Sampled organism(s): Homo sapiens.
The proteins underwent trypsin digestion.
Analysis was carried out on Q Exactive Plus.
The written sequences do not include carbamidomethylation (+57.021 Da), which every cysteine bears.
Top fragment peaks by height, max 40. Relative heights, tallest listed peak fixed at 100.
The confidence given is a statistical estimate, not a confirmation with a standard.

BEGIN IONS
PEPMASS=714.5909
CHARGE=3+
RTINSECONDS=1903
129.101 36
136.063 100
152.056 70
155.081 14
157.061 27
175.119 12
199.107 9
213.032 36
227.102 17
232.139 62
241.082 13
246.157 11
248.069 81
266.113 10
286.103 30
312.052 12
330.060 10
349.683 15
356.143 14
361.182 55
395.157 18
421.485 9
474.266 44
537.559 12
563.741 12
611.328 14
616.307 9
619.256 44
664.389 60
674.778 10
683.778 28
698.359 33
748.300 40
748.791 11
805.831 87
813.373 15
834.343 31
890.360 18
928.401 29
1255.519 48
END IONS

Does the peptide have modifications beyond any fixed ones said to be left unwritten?
Yes, the peptide has phosphorylation on S9.

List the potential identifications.
SCEGPEEES[+79.9663]EDDSHLEGR
How sure: 0.99

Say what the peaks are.
y1 175.119, y2 232.139, y3 361.182, y4 474.266, y5 611.328, y6 698.359, y6++ 349.683, y7 813.373, y8 928.401, b2 248.069, y10-H3PO4++ 563.741, y11-H3PO4 1255.519, y14-H3PO4++ 805.831, y15-H3PO4++ 834.343, GP internal 155.081, PE-CO internal 199.107, PE internal 227.102, PEE internal 356.143

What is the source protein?
Alpha-ketoglutarate-dependent dioxygenase FTO (FTO, Q9C0B1), residues 248 to 265.